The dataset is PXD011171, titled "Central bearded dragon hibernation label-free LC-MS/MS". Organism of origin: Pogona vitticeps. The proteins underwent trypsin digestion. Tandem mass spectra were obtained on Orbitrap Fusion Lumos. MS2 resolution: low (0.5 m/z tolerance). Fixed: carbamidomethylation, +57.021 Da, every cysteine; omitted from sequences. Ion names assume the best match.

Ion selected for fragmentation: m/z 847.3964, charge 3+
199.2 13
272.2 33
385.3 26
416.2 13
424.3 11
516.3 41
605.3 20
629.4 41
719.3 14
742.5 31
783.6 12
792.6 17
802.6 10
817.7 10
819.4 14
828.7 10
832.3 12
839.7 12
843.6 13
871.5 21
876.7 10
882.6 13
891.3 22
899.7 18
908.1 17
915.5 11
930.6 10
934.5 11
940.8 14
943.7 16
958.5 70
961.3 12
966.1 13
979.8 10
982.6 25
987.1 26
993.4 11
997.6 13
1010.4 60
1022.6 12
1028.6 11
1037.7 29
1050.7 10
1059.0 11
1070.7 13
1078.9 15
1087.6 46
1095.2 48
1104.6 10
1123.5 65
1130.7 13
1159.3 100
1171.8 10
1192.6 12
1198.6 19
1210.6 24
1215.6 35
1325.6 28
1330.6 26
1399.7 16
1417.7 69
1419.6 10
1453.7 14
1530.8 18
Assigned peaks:
- 272.2: y2
- 385.3: y3
- 424.3: b7^2
- 516.3: y4
- 605.3: b5
- 629.4: y5
- 719.3: b6
- 742.5: y6
- 871.5: y7
- 958.5: y8
- 993.4: b8-NH3
- 1010.4: b8
- 1078.9: b18^2
- 1087.6: y9
- 1123.5: b9
- 1198.6: y10-NH3
- 1210.6: b10
- 1215.6: y10
- 1325.6: b11
- 1330.6: y11
- 1399.7: y12-H2O
- 1417.7: y12
- 1453.7: b12
- 1530.8: y13
First choice: SRDMDNQYLSDQESELLMLPR (0.99)
Modified residues: none | Chemical formula: C105H170N30O39S2 | Calculated monoisotopic mass: 2539.1683 Da | Share of listed intensity explained: 53% | Cleavages seen: 15 of 20 | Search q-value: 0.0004 | From protein: Regulating synaptic membrane exocytosis protein 1 isoform X1 (RIMS1, A0ABM5GDQ8) | Location: 1037-1057 | Measured neutral mass: 2539.167 Da | Stretches of unproven order: S1-D5, P20-R21